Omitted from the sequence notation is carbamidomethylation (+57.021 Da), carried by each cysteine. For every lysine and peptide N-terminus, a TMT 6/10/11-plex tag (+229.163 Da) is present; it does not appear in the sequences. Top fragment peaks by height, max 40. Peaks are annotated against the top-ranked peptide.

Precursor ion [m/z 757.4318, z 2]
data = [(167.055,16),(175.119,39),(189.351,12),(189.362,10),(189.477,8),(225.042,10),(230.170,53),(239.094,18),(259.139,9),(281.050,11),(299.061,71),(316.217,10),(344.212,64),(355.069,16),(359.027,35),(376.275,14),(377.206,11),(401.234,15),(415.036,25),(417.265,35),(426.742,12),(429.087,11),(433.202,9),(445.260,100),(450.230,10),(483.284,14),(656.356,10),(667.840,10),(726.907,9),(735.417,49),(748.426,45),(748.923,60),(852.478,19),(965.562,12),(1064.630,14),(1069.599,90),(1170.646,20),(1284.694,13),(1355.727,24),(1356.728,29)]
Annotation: {"175.119": "y1", "230.170": "whole tag", "259.139": "y2-17", "316.217": "a1", "344.212": "b1", "417.265": "a2", "433.202": "y4-17", "445.260": "b2", "450.230": "y4", "656.356": "b5", "748.426": "precursor-18(2+)", "748.923": "precursor-17(2+)", "852.478": "b7", "965.562": "b8", "1064.630": "b9", "1069.599": "y11", "1170.646": "y12"}
Interpretation: NTPGGPVLVSSTR
Estimated probability: 0.99
Monoisotopic mass: 1512.8463 Da | Bonds covered: 7 of 12 | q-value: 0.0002 | Protein match: IMP cyclohydrolase (DQK91_04830, A0A6P1ZNU9) | Residues: 74-86 | Protein's organism: Oceanidesulfovibrio marinus | Precursor neutral mass: 1512.849 Da | Residues whose order the peaks leave open: P3-G5, P6-V7, S10-T12

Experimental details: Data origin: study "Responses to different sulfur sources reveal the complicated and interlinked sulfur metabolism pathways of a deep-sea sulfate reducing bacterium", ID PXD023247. Sample source (organism): Oceanidesulfovibrio marinus. The digestion used trypsin. Fragment spectra were generated by HCD and measured on Q Exactive Plus.